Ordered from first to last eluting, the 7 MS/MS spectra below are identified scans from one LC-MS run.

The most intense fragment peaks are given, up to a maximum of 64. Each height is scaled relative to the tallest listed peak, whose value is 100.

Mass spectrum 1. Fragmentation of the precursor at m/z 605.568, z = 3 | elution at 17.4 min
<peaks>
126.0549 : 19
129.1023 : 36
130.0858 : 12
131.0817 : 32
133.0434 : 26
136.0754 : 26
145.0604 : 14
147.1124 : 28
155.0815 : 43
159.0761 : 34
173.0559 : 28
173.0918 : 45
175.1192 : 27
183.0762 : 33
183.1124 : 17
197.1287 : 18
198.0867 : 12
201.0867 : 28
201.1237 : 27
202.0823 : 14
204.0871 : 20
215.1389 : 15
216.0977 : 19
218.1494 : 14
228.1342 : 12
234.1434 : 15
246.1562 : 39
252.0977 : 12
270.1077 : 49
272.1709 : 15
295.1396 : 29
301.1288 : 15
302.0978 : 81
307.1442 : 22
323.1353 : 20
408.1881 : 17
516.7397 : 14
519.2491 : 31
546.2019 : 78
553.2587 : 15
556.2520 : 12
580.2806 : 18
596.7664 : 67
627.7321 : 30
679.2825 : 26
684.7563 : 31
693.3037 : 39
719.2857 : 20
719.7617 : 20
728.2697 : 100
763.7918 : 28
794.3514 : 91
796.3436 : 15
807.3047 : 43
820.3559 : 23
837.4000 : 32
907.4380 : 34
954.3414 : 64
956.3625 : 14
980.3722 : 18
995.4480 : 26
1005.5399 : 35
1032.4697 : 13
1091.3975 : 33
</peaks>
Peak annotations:
175.1192: y1 +R
246.1562: y2 +A
519.2491: y5 +GSE
679.2825: y6 +C[+57.0215]
954.3414: y8 +C[+57.0215]D
1091.3975: y9 +H
546.2019: y9^2
627.7321: y10^2 +Y
684.7563: y11^2 +N
728.2697: y12^2 +S
763.7918: y13^2 +A
807.3047: y14^2 +S
201.0867: b2 +EA
719.7617: y12-NH3^2
183.0762: b2-H2O
270.1077: b3-H2O
173.0918: a2
133.0434: Imm-C(cam)
136.0754: Imm-Y
Likeliest peptide: EASASNYHC[+57.0215]DC[+57.0215]GSEAR as its M+1 isotope - almost certain, 99%
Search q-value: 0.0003
Observed mass: 1813.682 Da (M+1 peak)

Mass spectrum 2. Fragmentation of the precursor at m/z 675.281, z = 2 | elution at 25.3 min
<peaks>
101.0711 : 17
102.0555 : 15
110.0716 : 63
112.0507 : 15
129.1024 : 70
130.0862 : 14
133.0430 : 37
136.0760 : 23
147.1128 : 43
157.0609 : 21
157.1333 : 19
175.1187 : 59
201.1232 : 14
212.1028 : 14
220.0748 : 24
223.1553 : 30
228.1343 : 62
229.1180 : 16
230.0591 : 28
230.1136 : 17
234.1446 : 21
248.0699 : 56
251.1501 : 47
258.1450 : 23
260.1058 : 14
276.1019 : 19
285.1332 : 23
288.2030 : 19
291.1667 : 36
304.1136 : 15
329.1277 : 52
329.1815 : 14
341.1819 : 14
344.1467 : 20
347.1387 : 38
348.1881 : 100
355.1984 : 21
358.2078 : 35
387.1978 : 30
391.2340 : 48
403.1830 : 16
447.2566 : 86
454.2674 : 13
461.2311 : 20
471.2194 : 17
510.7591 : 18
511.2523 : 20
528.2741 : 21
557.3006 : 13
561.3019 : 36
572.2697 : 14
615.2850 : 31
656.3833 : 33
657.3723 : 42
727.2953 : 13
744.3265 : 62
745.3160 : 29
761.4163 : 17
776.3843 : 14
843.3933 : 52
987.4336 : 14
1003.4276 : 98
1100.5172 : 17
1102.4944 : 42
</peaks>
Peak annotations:
175.1187: y1 +R
387.1978: y3 +PD
615.2850: y5 +NN
744.3265: y6 +E
843.3933: y7 +V
1003.4276: y8 +C[+57.0215]
1102.4944: y9 +V
248.0699: b2 +C[+57.0215]S
347.1387: b3 +V
727.2953: y6-NH3
230.0591: b2-H2O
329.1277: b3-H2O
133.0430: a1
220.0748: a2
102.0555: Imm-E
Likeliest peptide: C[+57.0215]SVC[+57.0215]VENNPDR - almost certain, 99%
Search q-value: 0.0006
Observed mass: 1348.547 Da

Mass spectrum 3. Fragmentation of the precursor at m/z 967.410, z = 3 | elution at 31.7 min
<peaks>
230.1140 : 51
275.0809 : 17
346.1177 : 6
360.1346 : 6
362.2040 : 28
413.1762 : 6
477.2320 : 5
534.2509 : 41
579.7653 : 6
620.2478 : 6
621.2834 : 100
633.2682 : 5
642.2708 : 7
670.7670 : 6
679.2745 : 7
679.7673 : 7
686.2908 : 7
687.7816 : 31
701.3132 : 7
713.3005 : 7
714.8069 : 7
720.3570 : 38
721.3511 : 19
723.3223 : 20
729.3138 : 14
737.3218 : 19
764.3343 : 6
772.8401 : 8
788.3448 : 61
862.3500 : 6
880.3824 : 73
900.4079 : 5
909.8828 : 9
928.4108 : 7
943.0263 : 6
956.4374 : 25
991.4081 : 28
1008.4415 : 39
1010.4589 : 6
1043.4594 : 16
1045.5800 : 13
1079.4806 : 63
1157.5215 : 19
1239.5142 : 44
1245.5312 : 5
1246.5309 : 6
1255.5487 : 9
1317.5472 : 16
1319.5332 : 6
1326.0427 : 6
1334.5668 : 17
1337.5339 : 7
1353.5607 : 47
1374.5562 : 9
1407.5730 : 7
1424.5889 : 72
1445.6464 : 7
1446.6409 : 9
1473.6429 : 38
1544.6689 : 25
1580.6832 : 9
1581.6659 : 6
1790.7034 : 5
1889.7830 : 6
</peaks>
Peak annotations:
362.2040: y3 +NTK
477.2320: y4 +D
534.2509: y5 +G
621.2834: y6 +S
720.3570: y7 +V
880.3824: y8 +C[+57.0215]
1008.4415: y9 +Q
1079.4806: y10 +A
1239.5142: y11 +C[+57.0215]
1353.5607: y12 +N
1424.5889: y13 +A
1580.6832: y15 +GV
1334.5668: y24^2
230.1140: b2 +TQ
788.3448: b6
956.4374: b8 +PA
1043.4594: b9 +S
1157.5215: b10 +N
1317.5472: b11 +C[+57.0215]
1374.5562: b12 +G
687.7816: b12^2
1473.6429: b13 +V
737.3218: b13^2
1544.6689: b14 +A
772.8401: b14^2
909.8828: b16^2 +NC[+57.0215]
1889.7830: b17 +A
991.4081: y9-NH3
1407.5730: y13-NH3
862.3500: y16-NH3^2
1245.5312: y23-H2O^2
1326.0427: y24-NH3^2
679.2745: b12-NH3^2
764.3343: b14-NH3^2
1445.6464: a13
275.0809: int(C[+57.0215]N)
346.1177: int(ANC[+57.0215])
360.1346: int(C[+57.0215]AQ)
1446.6409: a13+i
Likeliest peptide: TQC[+57.0215]NQRPASNC[+57.0215]GVANC[+57.0215]AQC[+57.0215]VSGDNTK as its M+3 isotope - almost certain, 99%
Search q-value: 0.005
Observed mass: 2899.208 Da (M+3 peak)

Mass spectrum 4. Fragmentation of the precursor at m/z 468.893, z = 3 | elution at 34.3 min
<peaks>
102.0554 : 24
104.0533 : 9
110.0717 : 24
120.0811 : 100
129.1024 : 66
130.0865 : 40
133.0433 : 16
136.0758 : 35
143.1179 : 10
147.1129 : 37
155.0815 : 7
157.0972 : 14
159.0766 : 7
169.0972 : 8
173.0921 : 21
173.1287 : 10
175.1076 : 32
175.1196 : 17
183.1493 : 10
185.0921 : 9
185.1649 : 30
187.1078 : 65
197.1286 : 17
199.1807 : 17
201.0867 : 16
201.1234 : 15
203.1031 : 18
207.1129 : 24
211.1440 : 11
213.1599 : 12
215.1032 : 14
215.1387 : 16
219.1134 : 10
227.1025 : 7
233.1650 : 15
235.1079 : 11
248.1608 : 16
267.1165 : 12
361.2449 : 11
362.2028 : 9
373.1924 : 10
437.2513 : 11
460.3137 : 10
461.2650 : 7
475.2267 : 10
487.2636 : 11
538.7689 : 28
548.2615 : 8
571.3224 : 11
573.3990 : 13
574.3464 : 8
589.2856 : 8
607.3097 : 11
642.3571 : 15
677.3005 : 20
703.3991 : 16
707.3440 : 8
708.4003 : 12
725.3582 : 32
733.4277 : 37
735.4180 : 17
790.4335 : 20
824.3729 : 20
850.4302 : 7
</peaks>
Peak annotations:
147.1129: y1 +K
607.3097: y5
850.4302: y7 +DK
538.7689: y9^2 +PE
215.1032: b2 +DV
129.1024: y1-H2O
130.0865: y1-NH3
187.1078: a2
102.0554: Imm-E
120.0811: Imm-F
Likeliest peptide: DVNPEDKPTFDK - highly likely, 90%
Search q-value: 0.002
Observed mass: 1403.657 Da

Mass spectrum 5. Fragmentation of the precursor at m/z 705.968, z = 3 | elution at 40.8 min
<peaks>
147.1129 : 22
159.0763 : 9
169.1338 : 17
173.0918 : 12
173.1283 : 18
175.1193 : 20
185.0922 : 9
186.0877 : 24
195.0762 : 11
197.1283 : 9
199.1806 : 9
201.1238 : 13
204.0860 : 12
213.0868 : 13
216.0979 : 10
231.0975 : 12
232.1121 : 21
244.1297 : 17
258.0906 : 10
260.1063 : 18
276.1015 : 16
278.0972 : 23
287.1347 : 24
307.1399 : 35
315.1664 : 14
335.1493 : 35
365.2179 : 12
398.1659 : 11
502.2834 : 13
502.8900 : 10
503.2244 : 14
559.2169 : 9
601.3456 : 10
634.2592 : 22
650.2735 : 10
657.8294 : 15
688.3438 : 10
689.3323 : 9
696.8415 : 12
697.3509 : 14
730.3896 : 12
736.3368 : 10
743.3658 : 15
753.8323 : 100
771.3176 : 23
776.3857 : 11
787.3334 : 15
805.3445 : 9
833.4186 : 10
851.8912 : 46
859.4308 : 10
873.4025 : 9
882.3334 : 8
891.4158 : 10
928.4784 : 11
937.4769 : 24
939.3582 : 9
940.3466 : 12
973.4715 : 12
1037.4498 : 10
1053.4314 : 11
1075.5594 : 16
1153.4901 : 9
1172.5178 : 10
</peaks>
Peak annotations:
147.1129: y1 +K
365.2179: y3 +AF
502.2834: y4 +H
601.3456: y5 +V
730.3896: y6 +E
859.4308: y7 +E
973.4715: y8 +N
559.2169: b4
882.3334: b7-H2O
231.0975: a2
Likeliest peptide: EEYHPDENENEEVHAFK - highly likely, 90%
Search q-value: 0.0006
Observed mass: 2114.882 Da

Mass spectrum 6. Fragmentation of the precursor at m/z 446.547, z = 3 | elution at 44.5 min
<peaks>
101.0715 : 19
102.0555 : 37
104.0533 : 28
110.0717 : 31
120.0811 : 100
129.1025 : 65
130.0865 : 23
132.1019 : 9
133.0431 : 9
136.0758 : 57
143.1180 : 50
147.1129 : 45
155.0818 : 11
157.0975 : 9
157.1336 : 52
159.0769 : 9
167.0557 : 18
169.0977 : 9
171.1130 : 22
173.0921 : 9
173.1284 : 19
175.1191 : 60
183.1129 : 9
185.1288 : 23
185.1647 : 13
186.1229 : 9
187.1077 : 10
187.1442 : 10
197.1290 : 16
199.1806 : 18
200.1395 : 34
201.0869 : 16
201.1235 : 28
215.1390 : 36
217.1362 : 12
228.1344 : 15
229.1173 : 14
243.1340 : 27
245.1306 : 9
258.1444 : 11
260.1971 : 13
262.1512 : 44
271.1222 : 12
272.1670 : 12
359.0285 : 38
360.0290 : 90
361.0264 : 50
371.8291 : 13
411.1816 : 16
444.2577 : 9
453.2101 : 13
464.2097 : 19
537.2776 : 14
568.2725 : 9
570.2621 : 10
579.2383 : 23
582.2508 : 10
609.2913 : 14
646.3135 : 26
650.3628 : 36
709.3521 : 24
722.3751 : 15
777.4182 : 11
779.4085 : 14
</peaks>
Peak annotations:
175.1191: y1 +R
262.1512: y2 +S
464.2097: y4 +SD
579.2383: y5 +D
646.3135: b5
271.1222: b2-NH3
104.0533: Imm-M
120.0811: Imm-F
Likeliest peptide: MRPFNLDSDSR - highly likely, 85%
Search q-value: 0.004
Observed mass: 1336.619 Da

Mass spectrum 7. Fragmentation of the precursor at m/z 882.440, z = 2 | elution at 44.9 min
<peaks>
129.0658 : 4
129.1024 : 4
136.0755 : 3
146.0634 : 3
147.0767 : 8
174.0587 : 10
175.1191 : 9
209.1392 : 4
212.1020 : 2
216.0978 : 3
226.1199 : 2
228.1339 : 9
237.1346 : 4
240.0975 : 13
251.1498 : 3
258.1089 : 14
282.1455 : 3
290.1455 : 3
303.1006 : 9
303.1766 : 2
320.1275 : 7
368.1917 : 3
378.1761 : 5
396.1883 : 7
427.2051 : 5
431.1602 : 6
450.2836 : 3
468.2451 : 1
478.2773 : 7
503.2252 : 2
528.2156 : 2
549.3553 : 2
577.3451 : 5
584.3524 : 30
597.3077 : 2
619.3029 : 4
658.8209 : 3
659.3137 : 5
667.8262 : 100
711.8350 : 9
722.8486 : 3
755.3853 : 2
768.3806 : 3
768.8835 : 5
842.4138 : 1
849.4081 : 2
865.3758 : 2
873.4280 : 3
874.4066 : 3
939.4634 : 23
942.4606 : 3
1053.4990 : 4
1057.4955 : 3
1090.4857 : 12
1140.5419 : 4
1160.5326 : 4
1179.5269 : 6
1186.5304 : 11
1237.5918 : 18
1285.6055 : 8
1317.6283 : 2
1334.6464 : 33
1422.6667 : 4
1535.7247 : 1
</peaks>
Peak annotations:
175.1191: y1 +R
303.1766: y2 +Q
584.3524: y5 +PAI
942.4606: y8 +END
1057.4955: y9 +D
1186.5304: y10 +E
1285.6055: y11 +V
1422.6667: y12 +H
711.8350: y12^2
1535.7247: y13 +I
768.3806: y13^2
228.1339: b2 +VQ
478.2773: b4 +IH
577.3451: b5 +V
1179.5269: b10
450.2836: a4
873.4280: p-NH3^2
768.8835: y13^2+i
Likeliest peptide: VQIHVEDENDPAIQR as its M+1 isotope - almost certain, 99%
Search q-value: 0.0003
Observed mass: 1762.865 Da (M+1 peak)

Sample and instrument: The sample derives from Giardia lamblia ATCC 50803. Trophozoites grown to 80% confluence in TYI-S-33, PBS-washed pellets lysed in octyl glucopyranoside/6 M urea, reduced, alkylated, on-filter trypsin digest; label-free 150 min C18 reversed-phase gradient on Q Exactive Plus Orbitrap. Sample conditions: material: trophozoite cells; medium: TYI-S-33; strain: WB-C6; genotype: parental, metronidazole sensitive. Enzyme used for proteolysis: trypsin. Instrument and fragmentation method: Q Exactive Plus, HCD.